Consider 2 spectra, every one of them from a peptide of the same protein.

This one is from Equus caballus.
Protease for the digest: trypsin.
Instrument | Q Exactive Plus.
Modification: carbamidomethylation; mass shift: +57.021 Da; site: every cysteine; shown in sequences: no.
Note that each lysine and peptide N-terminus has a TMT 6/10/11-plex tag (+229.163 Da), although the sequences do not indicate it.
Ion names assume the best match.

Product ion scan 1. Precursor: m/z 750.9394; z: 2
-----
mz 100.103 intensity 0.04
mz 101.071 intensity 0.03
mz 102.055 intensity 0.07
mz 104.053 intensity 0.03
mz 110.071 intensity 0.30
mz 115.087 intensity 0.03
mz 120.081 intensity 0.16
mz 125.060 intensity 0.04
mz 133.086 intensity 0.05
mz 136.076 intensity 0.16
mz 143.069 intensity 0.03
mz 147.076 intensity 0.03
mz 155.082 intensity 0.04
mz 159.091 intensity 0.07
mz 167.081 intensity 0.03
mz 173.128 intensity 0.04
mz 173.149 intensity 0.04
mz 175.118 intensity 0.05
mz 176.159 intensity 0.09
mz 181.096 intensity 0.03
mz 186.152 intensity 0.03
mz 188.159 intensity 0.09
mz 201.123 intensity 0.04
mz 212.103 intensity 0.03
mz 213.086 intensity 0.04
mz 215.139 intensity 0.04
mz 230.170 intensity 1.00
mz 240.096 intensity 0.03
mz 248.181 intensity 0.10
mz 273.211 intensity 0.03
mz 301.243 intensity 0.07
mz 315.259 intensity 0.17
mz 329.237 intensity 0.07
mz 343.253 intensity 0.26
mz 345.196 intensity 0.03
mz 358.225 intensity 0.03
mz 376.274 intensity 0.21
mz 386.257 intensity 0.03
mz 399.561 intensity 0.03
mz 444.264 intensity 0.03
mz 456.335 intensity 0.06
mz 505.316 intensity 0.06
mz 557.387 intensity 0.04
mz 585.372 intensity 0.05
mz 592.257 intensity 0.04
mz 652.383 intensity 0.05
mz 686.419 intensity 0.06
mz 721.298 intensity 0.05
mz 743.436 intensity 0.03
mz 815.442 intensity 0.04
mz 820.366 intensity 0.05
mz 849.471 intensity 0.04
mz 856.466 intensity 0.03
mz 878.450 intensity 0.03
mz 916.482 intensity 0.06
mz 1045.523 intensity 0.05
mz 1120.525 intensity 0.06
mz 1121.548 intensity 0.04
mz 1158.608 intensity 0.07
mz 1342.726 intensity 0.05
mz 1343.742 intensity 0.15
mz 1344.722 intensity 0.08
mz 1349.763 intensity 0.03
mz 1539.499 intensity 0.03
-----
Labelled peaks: {"376.274": "y1", "505.316": "y2", "652.383": "y3", "815.442": "y4", "916.482": "y5", "1045.523": "y6", "1158.608": "y7", "343.253": "b1", "456.335": "b2", "585.372": "b3", "686.419": "b4", "849.471": "b5", "315.259": "a1", "557.387": "a3", "102.055": "imm(E)", "120.081": "imm(F)", "136.076": "imm(Y)", "230.170": "whole tag"}
Putative IDs:
  IIETYFEK [near certain, 99%]

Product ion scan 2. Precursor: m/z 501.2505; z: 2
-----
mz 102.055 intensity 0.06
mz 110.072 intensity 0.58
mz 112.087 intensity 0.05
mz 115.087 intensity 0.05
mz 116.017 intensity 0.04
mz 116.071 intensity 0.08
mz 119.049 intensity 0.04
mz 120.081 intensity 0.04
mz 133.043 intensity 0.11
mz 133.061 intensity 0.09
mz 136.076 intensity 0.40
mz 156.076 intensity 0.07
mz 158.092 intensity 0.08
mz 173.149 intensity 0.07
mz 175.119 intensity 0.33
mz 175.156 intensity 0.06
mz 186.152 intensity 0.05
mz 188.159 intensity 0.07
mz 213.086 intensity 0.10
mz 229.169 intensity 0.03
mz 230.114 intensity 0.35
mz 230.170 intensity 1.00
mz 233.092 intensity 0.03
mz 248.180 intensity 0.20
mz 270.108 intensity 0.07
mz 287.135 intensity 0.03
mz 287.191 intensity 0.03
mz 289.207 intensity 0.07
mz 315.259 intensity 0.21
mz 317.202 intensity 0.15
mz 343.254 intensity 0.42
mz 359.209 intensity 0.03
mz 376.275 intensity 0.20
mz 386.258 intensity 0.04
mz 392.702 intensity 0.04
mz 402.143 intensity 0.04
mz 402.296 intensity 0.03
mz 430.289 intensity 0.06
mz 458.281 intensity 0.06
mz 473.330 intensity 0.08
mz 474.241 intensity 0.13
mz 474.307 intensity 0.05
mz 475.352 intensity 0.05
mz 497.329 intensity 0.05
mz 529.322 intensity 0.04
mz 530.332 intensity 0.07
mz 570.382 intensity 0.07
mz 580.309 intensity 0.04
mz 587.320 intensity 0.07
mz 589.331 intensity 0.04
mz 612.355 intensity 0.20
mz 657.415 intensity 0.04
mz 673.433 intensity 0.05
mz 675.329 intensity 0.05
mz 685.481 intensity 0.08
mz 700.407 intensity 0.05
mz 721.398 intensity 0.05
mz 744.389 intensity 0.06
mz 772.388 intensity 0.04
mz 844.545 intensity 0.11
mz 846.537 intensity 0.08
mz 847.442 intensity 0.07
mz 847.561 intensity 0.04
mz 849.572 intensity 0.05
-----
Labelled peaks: {"133.061": "y1", "230.114": "y2", "343.254": "b1", "497.329": "b3", "612.355": "b4", "772.388": "b5", "213.086": "y2-NH3", "315.259": "a1", "744.389": "a5", "270.108": "internal PGD", "133.043": "imm(C(cam))", "230.170": "whole tag"}
Putative IDs:
  IPGDCPN [very likely, 95%]

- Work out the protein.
  VWFD domain-containing protein (F6WJD5).